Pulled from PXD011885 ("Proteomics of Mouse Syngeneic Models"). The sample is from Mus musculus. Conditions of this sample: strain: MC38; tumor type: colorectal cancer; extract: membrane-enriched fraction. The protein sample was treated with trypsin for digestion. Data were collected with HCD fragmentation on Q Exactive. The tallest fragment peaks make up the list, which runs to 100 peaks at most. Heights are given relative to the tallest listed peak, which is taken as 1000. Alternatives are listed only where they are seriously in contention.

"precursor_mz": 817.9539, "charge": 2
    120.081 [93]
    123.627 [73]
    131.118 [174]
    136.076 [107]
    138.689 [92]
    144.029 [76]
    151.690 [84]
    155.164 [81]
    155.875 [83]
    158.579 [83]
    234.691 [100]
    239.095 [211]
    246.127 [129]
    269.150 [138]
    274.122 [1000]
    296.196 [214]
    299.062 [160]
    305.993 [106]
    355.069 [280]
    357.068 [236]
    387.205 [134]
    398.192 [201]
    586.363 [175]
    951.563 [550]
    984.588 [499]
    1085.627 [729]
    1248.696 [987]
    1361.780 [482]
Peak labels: 586.363 y(5); 984.588 y(9); 1085.627 y(10) +T; 1248.696 y(11) +Y; 1361.780 y(12) +I; 274.122 b(2) +LC(+57.02); 387.205 b(3) +I; 246.127 a(2); 136.076 Imm-Y
Interpretation: LC(+57.02)IYTGDLLVQALR (high, 90%)
Chemical formula: C73H123N19O21S; Calculated monoisotopic mass: 1633.8862 Da; Protein's organism: Mus musculus; Observed mass: 1633.893 Da; Order taken from the database: L1-C2, G6-L9, V10-R14